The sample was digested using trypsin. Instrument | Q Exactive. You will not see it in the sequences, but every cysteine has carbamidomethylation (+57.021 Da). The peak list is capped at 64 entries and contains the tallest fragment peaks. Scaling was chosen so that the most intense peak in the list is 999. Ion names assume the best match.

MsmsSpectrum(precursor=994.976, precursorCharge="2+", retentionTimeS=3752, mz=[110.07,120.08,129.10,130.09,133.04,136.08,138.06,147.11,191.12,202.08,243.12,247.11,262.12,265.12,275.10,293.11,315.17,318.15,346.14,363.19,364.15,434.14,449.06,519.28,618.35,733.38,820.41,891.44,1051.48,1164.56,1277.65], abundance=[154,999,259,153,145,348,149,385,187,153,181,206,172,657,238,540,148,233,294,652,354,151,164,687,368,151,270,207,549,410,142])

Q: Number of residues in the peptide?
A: 18 residues in total.

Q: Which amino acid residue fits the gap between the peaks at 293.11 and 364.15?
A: The two peaks differ by 71.04; this matches alanine (A), residue mass 71.04.

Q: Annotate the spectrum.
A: 147.11 -> y_1 +K, 363.19 -> y_3 +SE, 519.28 -> y_5 +GV, 618.35 -> y_6 +V, 733.38 -> y_7 +D, 820.41 -> y_8 +S, 891.44 -> y_9 +A, 1051.48 -> y_10 +C, 1164.56 -> y_11 +L, 1277.65 -> y_12 +L, 293.11 -> b_2 +EY, 364.15 -> b_3 +A, 129.10 -> y_1-H2O, 130.09 -> y_1-NH3, 275.10 -> b_2-H2O, 346.14 -> b_3-H2O, 265.12 -> a_2, 202.08 -> int. NS, 262.12 -> int. FN, 315.17 -> int. NSL, 434.14 -> int. CASD, 120.08 -> imm F, 133.04 -> imm C(cam), 136.08 -> imm Y

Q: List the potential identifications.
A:
#1 EYAFNSLLCASDVGVSEK (confident)

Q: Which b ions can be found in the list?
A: b2 and b3.

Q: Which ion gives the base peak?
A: The ion imm F gives the peak at m/z 120.08; it corresponds to the immonium ion of phenylalanine.

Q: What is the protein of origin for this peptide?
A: Alpha-2-macroglobulin (A2M, F6QAD8), residues 908 to 925.